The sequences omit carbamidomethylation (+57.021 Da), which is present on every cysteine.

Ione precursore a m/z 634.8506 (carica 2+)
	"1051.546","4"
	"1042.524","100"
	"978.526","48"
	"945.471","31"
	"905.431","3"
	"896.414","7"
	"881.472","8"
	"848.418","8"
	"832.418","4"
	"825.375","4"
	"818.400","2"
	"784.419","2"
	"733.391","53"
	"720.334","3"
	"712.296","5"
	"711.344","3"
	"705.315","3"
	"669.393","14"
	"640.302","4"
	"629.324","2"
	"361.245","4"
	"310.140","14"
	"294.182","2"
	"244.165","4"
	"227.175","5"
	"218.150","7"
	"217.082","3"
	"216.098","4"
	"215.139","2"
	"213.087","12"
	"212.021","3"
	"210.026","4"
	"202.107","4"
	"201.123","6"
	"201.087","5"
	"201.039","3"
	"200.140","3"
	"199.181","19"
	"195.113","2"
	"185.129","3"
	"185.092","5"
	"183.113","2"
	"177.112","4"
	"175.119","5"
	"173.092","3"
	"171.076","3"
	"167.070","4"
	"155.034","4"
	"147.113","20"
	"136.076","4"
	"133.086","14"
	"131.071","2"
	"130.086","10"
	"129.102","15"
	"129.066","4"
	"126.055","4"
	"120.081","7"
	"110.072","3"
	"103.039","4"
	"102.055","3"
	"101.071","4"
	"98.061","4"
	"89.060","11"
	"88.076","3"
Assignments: 129.102 (y1-H2O), 130.086 (y1-NH3), 147.113 (y1), 185.092 (internal PD-CO), 185.129 (internal LA), 195.113 (internal PP), 199.181 (a2), 200.140 (y2-H2O), 201.123 (y2-NH3), 213.087 (internal PD), 215.139 (internal TL), 218.150 (y2), 227.175 (b2), 310.140 (internal PPD), 669.393 (y7-CH4SO), 733.391 (y7), 784.419 (y8-CH4SO), 848.418 (y8), 881.472 (y9-CH4SO), 945.471 (y9), 978.526 (y10-CH4SO), 1042.524 (y10), 1051.546 (b10)
Proposed sequence: LIPPDPGM[Oxidation]TLAK, 99%
Modifications: oxidation on M8 | Monoisotopic mass: 1267.6846 Da | Intensity explained: 70% | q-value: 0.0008 | Order not fixed by the main ion series: P6-L10

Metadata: The protein sample was treated with trypsin for digestion. Spectra from Q Exactive. Charge deconvolution was applied to those fragments whose charge was readable.